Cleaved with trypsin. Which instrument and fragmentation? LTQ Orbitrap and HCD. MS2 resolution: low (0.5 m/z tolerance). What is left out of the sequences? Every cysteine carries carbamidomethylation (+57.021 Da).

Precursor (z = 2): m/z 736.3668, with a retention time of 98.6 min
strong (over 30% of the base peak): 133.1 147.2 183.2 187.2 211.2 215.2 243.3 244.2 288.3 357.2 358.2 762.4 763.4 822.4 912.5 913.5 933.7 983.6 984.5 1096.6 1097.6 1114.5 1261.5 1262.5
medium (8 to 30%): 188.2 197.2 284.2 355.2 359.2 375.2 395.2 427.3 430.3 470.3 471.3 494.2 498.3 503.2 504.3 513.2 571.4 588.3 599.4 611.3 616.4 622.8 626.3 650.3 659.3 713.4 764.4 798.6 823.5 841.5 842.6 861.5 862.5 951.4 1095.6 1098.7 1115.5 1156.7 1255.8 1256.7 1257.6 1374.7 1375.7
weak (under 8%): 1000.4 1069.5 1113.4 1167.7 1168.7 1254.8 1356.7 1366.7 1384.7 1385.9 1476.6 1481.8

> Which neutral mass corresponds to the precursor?
Computed: 1470.719 Da. Method: (m/z − 1.00728) × 2.

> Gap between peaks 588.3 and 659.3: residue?
With a residue mass of 71.0, alanine (A) matches the gap of 71.0.

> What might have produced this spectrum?
PLFYEYAGTWPK (99%)

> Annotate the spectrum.
a2	183.2
b2	211.2
b3	358.2
y10	1261.5
y9	1114.5
y2	244.2
y10 13C	1262.5
y7	822.4
y1	147.2
y8	951.4
y9 13C	1115.5
y5-NH3	571.4
b4-H2O	503.2
y3	430.3
y5	588.3
y6	659.3
y11	1374.7
y11 13C	1375.7
y7 13C	823.5
y4-H2O	513.2
b5	650.3
y11-H2O	1356.7

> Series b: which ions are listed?
b2, b3 and b5.

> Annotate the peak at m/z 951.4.
What appears at m/z 951.4 is y8, namely the last 8 residues (EYAGTWPK), charge 1+.